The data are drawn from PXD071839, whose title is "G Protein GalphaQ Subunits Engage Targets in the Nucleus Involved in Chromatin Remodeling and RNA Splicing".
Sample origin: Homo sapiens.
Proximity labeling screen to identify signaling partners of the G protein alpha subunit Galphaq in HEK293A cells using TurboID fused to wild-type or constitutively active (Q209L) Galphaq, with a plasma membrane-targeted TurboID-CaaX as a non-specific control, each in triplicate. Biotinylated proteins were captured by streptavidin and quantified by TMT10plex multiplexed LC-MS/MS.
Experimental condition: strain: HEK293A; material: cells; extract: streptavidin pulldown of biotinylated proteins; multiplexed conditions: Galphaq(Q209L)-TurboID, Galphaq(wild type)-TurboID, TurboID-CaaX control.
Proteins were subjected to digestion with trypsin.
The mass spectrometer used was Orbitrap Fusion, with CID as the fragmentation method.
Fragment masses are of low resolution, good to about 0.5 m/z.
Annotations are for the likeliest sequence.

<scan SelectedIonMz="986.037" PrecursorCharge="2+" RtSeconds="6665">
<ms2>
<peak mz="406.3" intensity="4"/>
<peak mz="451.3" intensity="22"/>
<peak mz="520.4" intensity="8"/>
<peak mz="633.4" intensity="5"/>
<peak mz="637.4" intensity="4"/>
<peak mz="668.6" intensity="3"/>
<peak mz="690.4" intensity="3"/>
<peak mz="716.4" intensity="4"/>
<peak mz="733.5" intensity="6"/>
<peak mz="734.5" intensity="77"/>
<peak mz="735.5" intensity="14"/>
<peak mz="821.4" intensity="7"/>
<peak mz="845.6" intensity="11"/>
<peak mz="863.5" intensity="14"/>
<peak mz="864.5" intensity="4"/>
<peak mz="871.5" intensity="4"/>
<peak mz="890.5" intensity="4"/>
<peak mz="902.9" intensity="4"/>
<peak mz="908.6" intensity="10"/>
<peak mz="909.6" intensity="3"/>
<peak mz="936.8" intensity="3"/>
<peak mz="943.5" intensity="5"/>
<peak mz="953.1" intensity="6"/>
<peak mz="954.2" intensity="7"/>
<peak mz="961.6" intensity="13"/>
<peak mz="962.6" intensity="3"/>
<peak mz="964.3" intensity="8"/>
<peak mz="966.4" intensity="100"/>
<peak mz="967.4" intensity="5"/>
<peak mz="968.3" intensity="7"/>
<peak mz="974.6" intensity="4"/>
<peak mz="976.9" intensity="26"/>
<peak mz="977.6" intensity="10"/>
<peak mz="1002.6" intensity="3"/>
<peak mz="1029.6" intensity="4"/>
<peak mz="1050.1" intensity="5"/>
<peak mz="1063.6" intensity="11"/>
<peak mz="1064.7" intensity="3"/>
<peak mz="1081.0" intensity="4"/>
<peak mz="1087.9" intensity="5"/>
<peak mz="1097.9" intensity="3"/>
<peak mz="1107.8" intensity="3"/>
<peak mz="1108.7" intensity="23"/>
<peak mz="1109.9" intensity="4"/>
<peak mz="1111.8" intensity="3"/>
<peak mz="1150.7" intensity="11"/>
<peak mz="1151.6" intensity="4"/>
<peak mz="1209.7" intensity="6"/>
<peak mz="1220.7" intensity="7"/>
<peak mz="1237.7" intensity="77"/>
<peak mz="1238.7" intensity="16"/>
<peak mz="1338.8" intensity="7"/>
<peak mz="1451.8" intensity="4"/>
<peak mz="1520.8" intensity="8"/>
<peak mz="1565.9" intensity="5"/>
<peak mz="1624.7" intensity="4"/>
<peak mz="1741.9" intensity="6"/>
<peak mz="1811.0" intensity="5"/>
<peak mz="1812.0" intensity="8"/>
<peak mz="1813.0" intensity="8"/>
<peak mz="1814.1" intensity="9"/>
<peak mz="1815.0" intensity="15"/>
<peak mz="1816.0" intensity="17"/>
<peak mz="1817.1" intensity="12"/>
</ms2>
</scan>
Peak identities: 451.3 (y1) | 637.4 (y2) | 863.5 (y4) | 1063.6 (y6) | 1150.7 (y7) | 1237.7 (y8) | 1338.8 (y9) | 1451.8 (y10) | 1565.9 (y11) | 406.3 (b1) | 520.4 (b2) | 633.4 (b3) | 821.4 (b5) | 908.6 (b6) | 1108.7 (b8) | 1520.8 (b11) | 845.6 (y4-H2O) | 974.6 (y5-H2O) | 890.5 (b6-H2O) | 961.6 (b7-H2O) | 1209.7 (a9) | 734.5 (y3 or b4) | 976.9 (precursor-H2O++) | 864.5 (y4 13C) | 909.6 (b6 13C) | 1064.7 (y6 13C) | 1109.9 (b8 13C) | 1151.6 (y7 13C) | 1238.7 (y8 13C)
Rank 1: (+304.21)-TNLTSSAEEPWK(+304.21)
How sure: confident, 99%
Not ruled out: none
PTMs: a TMTpro tag on the N-terminus and a TMTpro tag on K12; Chemical formula: C75[13C]14H141N17[15N]4O28; Calculated monoisotopic mass: 1970.0606 Da; Matched intensity: 56%; Cleavages seen: 9 of 11; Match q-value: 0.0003; Taxon: Homo sapiens; Residues whose order the peaks leave open: A7-E8, E9-P10